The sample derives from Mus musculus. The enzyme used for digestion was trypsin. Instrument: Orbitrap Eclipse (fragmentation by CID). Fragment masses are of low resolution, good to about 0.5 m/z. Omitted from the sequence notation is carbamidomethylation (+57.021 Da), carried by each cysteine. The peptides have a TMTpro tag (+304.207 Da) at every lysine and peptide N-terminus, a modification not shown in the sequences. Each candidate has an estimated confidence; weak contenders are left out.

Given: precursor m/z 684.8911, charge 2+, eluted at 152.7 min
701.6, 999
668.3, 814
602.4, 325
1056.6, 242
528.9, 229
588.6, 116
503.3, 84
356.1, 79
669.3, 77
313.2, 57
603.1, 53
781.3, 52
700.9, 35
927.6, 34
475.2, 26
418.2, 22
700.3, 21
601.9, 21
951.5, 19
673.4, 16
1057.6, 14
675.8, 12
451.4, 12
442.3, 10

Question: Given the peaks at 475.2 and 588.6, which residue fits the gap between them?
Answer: That is a gap of 113.4, so it matches leucine or isoleucine (L/I) (residue mass 113.1).

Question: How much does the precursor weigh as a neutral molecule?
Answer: 1367.768 Da. Working: subtract the proton mass 1.00728 from the m/z, then multiply by 2.

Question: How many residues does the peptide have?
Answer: It contains 9 residues.

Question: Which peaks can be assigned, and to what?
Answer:
313.2: y2+
418.2: b1+
442.3: y3+
475.2: b2+
588.6: b3+
668.3: y5+
669.3: y5+ isotope
701.6: b4+
781.3: y6+
927.6: b6+
1056.6: b7+
1057.6: b7+ isotope

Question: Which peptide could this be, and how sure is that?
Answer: LGLIPEEFF (high)

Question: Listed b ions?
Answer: b1, b2, b3, b4, b6 and b7.

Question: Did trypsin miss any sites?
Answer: Missed cleavages: none.

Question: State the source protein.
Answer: ATP synthase peripheral stalk subunit b, mitochondrial (Atp5pb, Q9CQQ7), residues 56 to 64.

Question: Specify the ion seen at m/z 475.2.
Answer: The signal at m/z 475.2 is annotated b2+: the first 2 residues (LG), charge 1+.